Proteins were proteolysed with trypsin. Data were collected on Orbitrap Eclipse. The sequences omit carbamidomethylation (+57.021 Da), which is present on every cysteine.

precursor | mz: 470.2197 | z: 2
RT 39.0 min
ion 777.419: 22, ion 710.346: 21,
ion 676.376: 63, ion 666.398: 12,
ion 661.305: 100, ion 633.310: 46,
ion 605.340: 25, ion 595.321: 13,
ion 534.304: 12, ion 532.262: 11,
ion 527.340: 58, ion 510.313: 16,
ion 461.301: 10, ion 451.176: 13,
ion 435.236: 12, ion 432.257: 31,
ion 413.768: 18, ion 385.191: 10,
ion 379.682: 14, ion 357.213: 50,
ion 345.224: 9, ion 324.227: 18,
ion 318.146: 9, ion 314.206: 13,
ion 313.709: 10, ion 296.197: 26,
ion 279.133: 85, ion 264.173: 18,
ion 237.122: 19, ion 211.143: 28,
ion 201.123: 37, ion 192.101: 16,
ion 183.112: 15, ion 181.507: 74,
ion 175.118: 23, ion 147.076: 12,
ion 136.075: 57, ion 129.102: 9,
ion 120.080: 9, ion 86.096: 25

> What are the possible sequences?
GGNRFEPY
Confidence: highly likely, 95%

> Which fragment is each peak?
Imm-F at 120.080; Imm-Y at 136.075; y2 at 279.133; b7^2 at 379.682; b4 at 385.191; b5 at 532.262; a6 at 633.310; b6 at 661.305

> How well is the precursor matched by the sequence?
Theoretical m/z 470.2196; mass error +0.2 ppm.

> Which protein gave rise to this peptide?
Heterogeneous nuclear ribonucleoprotein M (HNRNPM, P52272), residues 57 to 64.